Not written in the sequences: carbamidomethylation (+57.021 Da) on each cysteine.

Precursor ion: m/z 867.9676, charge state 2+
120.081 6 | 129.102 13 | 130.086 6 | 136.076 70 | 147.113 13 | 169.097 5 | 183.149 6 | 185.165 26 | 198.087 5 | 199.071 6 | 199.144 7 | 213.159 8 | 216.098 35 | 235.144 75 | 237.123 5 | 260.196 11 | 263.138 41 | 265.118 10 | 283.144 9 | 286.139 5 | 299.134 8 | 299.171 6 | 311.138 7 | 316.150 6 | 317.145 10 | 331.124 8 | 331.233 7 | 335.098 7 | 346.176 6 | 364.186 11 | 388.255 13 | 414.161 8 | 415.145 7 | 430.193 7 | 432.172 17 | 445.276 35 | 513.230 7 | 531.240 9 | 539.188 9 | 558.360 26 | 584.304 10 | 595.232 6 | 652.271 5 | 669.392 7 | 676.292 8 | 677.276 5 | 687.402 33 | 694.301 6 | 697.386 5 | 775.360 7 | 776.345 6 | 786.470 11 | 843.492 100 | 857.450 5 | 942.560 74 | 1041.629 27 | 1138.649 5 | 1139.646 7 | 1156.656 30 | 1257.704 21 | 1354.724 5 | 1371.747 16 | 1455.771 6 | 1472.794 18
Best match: VYTNTDVVGVELGGALK [0.99]
Modified residues: none
Formula: C77H127N19O26
Calculated mass: 1733.9200 Da
Error: +0.4 ppm
Matched intensity: 85%
Backbone bonds with an ion: 15 of 16
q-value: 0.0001
Taxon: Acetivibrio thermocellus
Neutral mass: 1733.921 Da
Ion assignments: 129.102 y1-H2O | 130.086 y1-NH3 | 136.076 imm Y | 147.113 y1 | 198.087 int TN-H2O | 199.144 int VV | 216.098 int TN | 235.144 a2 | 237.123 int YT-CO | 260.196 y2 | 263.138 b2 | 265.118 int YT | 286.139 int GVE | 299.134 int TNT-H2O | 299.171 int LGGA | 316.150 int TDV | 317.145 int TNT | 331.124 int NTD | 331.233 y3 | 346.176 b3-H2O | 364.186 b3 | 388.255 y4 | 430.193 int NTDV | 432.172 int TNTD | 445.276 y5 | 558.360 y6 | 669.392 y7-H2O | 676.292 b6-H2O | 677.276 b6-NH3 | 687.402 y7 | 694.301 b6 | 775.360 b7-H2O | 776.345 b7-NH3 | 786.470 y8 | 843.492 y9 | 942.560 y10 | 1041.629 y11 | 1138.649 y12-H2O | 1139.646 y12-H2O M+1 | 1156.656 y12 | 1257.704 y13 | 1354.724 y14-NH3 | 1371.747 y14 | 1455.771 y15-NH3 | 1472.794 y15

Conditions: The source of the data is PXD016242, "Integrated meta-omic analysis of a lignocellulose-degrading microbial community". Recorded for this sample: organism: SEM1b microbial consortium (Ruminiclostridium thermocellum, Coprothermobacter proteolyticus, Methanothermobacter thermautotrophicus and others); material: cells from culture; medium: spruce cellulose medium; time: 13 h. The protease used was trypsin. Setup: Q Exactive, HCD.